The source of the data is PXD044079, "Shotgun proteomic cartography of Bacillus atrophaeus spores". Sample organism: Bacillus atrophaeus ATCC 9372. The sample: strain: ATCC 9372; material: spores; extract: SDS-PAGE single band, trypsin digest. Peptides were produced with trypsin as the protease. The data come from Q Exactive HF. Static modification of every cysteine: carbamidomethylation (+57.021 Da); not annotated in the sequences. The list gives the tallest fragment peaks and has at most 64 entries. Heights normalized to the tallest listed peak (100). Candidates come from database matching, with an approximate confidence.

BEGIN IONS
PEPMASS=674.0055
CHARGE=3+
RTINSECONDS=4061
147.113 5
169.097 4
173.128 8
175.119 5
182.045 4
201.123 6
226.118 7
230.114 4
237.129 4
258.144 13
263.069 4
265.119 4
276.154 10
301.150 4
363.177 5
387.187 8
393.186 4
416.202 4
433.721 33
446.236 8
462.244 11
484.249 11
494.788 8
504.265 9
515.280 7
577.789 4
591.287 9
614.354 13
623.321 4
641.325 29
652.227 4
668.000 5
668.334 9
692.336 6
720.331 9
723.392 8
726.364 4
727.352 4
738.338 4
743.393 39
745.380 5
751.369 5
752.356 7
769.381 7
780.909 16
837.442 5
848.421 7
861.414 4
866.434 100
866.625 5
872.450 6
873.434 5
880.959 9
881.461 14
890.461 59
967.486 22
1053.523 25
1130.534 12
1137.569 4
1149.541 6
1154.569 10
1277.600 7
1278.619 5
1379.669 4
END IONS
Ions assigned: y1 +K (147.113); y2 +E (276.154); y4 +VE (504.265); y5 +H (641.325); y6 +Q (769.381); y7 +P (866.434); y7^2 (433.721); y8 +T (967.486); y8^2 (484.249); y9 +Y (1130.534); y10 +F (1277.600); b5 (515.280); b5^2 (258.144); b6 +V (614.354); b7 +E (743.393); b8 +F (890.461); b9 +Y (1053.523); b10 +T (1154.569); b10^2 (577.789); b12 +PQ (1379.669); y3-18 (387.187); y5-18 (623.321); y6-18 (751.369); y6-17 (752.356); y7-18 (848.421); b2-17 (169.097); b7-17 (726.364); b8-18 (872.450); b8-17 (873.434); precursor-18^3 (668.000); precursor-17^3 (668.334); internal PQ (226.118); internal YT (265.119); internal PQH (363.177); internal PQHV (462.244); internal PQHVE (591.287); internal PQHVEE (720.331)
Possible peptides:
1. KGITDVEFYTPQHVEEK - 0.99
Mods: none
Chemical formula: C91H138N22O30
Calculated monoisotopic mass: 2018.9949 Da
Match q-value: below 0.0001
Source protein: DNA polymerase I (polA, A0ABN3ZCW4)
Protein positions: 154-170
Residues whose order the peaks leave open: K1-D5, V14-E15